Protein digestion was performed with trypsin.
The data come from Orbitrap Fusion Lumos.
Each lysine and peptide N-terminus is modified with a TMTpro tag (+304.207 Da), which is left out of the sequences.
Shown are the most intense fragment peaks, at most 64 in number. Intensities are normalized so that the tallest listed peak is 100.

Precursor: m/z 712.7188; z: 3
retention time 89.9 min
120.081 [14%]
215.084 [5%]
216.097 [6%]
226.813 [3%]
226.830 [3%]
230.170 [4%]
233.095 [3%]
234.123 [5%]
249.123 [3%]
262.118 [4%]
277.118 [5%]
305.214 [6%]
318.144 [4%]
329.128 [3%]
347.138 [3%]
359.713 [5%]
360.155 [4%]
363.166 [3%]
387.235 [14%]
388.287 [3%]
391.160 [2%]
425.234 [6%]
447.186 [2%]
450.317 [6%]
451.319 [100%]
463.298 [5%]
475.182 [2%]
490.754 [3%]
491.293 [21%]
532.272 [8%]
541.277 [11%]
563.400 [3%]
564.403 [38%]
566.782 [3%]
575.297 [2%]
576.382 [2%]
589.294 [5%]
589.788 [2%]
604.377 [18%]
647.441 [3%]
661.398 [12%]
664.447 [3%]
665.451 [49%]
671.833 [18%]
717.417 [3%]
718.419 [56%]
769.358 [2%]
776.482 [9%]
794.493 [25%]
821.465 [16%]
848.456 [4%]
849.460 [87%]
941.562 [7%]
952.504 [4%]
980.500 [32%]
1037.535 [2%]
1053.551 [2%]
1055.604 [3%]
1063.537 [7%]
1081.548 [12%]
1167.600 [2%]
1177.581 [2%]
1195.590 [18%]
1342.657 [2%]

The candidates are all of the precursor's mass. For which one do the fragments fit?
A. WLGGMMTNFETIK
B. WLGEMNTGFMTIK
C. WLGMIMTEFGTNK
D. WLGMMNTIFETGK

Option A: WLGGMMTNFETIK.

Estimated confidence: 99%
Interpreted peaks:
451.319 y(1)
564.403 y(2)
665.451 y(3)
794.493 y(4)
941.562 y(5)
1055.604 y(6)
491.293 b(1)
604.377 b(2)
661.398 b(3)
718.419 b(4)
849.460 b(5)
980.500 b(6)
1081.548 b(7)
1195.590 b(8)
1342.657 b(9)
647.441 y(3)-H2O
776.482 y(4)-H2O
1063.537 b(7)-H2O
1177.581 b(8)-H2O
463.298 a(1)
576.382 a(2)
821.465 a(5)
952.504 a(6)
1053.551 a(7)
1167.600 a(8)
215.084 MT-H2O internal
216.097 TN internal
233.095 MT internal
234.123 NF-CO internal
249.123 FE-CO internal
262.118 NF internal
277.118 FE internal
329.128 MTN-H2O internal
347.138 MTN internal
363.166 TNF internal
391.160 NFE internal
120.081 imm. F
305.214 cleaved tag